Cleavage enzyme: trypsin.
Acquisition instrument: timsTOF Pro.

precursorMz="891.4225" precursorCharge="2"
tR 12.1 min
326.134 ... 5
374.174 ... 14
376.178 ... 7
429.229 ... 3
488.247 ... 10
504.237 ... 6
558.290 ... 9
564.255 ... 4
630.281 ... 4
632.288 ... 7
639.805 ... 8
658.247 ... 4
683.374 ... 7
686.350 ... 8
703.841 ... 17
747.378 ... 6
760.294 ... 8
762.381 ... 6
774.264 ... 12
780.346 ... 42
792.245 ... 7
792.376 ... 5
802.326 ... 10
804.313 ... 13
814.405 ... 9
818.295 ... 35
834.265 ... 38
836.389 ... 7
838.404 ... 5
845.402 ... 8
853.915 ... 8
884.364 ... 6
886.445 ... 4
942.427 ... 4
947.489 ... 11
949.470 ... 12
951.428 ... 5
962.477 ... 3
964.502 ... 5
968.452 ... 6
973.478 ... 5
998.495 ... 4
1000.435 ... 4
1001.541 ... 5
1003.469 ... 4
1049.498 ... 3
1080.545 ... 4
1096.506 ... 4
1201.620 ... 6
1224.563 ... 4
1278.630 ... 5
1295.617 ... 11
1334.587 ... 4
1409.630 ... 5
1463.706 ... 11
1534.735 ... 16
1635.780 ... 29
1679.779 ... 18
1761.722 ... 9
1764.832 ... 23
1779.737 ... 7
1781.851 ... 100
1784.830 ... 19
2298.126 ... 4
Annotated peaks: 376.18 y4; 504.24 y5 +Q; 632.29 y6 +Q; 968.45 y9 +QHA; 1096.51 y10 +Q; 1224.56 y11 +Q; 1295.62 y12 +A; 374.17 b3 +LME; 558.29 b5 +IA; 686.35 b6 +Q; 814.41 b7 +Q; 1278.63 b11; 639.81 b11^2; 703.84 b12^2 +Q; 1534.74 b13 +Q; 1635.78 b14 +T; 853.92 b15^2 +A; 951.43 y9-NH3; 845.40 b15-NH3^2; 1781.85 precursor
Possible sequences:
1) LMEIAQQQHAQQQTAG (99%)
Mods: none | Formula: C73H120N24O26S | Monoisotopic mass: 1780.8526 Da | Cleavages seen: 11 of 15 | Residues the ladder does not order: L1-E3, Q8-A10